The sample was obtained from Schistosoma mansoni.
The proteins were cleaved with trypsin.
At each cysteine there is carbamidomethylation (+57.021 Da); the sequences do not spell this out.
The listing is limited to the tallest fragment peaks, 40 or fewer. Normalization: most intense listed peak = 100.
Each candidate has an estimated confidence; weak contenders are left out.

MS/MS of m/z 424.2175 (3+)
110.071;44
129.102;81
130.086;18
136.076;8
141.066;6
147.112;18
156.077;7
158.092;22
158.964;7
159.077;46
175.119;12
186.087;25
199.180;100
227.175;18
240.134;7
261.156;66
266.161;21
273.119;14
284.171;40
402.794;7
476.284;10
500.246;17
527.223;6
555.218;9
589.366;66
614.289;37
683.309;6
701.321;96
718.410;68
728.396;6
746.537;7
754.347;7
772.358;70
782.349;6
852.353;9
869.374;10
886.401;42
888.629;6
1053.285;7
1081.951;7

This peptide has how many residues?
Its length is 12 residues.

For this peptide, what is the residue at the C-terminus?
Lysine (K)

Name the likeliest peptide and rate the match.
LLSANASNSEHK, 99%

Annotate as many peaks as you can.
147.112 → y1
284.171 → y2
500.246 → y4
614.289 → y5
701.321 → y6
772.358 → y7
886.401 → y8
227.175 → b2
129.102 → y1-H2O
130.086 → y1-NH3
266.161 → y2-H2O
683.309 → y6-H2O
754.347 → y7-H2O
869.374 → y8-NH3
199.180 → a2
141.066 → internal SA-H2O
158.092 → internal AN-CO
159.077 → internal SA
186.087 → internal AN
273.119 → internal SAN
110.071 → imm(H)

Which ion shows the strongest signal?
Ion: a2. m/z: 199.180. Corresponds to the first 2 residues (LL), charge 1+, minus CO.

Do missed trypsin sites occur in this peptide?
None.